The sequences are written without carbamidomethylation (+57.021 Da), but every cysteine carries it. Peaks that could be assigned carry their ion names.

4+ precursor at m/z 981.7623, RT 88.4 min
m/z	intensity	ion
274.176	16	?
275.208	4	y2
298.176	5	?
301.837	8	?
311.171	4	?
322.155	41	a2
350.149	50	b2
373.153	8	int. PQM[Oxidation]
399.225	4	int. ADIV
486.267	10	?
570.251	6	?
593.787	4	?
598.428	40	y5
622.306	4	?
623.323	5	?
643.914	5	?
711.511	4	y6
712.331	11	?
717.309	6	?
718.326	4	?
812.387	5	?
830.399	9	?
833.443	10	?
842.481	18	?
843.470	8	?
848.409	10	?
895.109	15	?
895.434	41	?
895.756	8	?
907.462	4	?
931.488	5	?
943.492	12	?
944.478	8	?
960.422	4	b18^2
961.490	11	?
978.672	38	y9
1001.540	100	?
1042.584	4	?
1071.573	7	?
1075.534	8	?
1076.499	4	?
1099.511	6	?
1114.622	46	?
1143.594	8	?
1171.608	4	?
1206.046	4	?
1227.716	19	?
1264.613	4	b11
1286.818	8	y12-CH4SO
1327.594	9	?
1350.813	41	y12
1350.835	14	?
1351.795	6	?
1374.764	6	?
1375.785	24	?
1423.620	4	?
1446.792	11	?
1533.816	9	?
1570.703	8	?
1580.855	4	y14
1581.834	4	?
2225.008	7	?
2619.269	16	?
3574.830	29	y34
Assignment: YWFSEGGPLRAPEEGGADIVVIDDPQM[Oxidation]PGLIPLIKK [good]
Mods: oxidation on M27
Error: +0.6 ppm
Share of listed intensity explained: 33%
Bonds covered: 9 of 35
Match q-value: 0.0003
Species: Sordaria macrospora
Precursor neutral mass: 3923.020 Da

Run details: The sample was prepared from Sordaria macrospora. Proteogenomics study refining the genome annotation of the model fungus Sordaria macrospora by combining database searches, six-frame translation and de novo peptide sequencing. Wild-type mycelium was grown in different media (BMM, CM, SWG) and for different times (2 to 7 days) to cover developmental and physiological states, including detection of A-to-I RNA editing events. The sample: strain: R19027 (wild type); genotype: wild type; genome: PRJNA391581; material: mycelium; time: 7 days; medium: BMM liquid medium; method: trypsin digestion, pH 8. The enzyme used for digestion was trypsin.